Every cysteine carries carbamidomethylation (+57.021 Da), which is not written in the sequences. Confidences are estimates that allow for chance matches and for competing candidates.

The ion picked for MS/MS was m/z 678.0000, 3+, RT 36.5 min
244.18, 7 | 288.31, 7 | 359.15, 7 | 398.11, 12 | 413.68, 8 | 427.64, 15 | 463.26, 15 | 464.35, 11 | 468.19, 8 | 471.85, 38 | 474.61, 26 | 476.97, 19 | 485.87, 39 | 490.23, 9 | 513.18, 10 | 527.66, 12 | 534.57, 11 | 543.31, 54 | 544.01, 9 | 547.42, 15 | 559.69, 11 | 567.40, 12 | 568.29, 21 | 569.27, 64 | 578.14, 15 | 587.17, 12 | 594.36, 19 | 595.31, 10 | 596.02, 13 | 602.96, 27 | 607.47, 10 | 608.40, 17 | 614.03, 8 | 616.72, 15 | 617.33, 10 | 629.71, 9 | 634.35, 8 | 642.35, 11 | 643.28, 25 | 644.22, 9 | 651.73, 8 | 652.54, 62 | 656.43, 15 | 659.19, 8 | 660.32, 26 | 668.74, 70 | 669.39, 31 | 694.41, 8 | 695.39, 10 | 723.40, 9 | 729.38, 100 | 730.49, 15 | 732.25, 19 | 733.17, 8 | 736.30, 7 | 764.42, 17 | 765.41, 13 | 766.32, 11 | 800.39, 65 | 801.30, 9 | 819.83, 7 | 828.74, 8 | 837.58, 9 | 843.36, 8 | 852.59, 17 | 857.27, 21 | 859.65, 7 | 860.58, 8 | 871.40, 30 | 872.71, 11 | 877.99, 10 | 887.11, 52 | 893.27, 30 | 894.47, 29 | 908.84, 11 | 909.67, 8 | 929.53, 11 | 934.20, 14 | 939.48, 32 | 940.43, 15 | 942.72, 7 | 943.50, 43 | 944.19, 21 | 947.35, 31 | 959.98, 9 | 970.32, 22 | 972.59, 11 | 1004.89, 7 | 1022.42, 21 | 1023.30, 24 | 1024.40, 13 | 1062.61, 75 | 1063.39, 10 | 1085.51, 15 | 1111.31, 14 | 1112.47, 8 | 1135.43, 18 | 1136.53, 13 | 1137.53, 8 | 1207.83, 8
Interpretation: IGSCHANMVDFACPIVIK
Probability correct: 99%
Competing matches: none
Modifications: only the fixed ones; Elemental formula: C88H142N24O25S3; Precursor error: +2.0 ppm; Share of listed intensity explained: 39%; Backbone bonds with an ion: 10 of 17; Neutral mass: 2030.978 Da; Stretches of unproven order: G2-M8, P14-I15
Explained peaks: y3+ = 359.15, y5+ = 569.27, y6+ = 729.38, y7+ = 800.39, y8+ = 947.35, y9+ = 1062.61, y17++ = 959.98, b8+ = 871.40, b9+ = 970.32, b9++ = 485.87, b10+ = 1085.51, b10++ = 543.31, b11++ = 616.72, b12++ = 652.54, b13++ = 732.25, b15++ = 837.58, b16++ = 887.11, b17++ = 943.50, a8+ = 843.36, y6+ isotope = 730.49, y7+ isotope = 801.30

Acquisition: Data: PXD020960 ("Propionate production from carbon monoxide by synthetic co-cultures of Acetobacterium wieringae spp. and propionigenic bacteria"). The study covers Acetobacterium wieringae and Anaerotignum neopropionicum DSM 3847. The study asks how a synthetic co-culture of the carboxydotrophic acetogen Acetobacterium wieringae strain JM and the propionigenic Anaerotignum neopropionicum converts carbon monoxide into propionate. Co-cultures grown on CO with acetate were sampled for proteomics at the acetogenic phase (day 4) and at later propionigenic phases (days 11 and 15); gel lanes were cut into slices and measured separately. Sample details: strain: Acetobacterium wieringae strain JM + Anaerotignum neopropionicum DSM 3847; material: cell pellet; treatment: carbon monoxide with 20 mM acetate; medium: basal medium with 1 mM formate, 0.1 g/L yeast extract, 20 mM acetate, CO/N2/CO2 (50:30:20) headspace; time: day 15; extract: SDS lysate, in-gel trypsin digest; fraction: gel slice 2. The protease used was trypsin. The mass spectrometer used was LTQ Orbitrap, with CID as the fragmentation method. The fragment scans are low resolution (about ±0.5 m/z).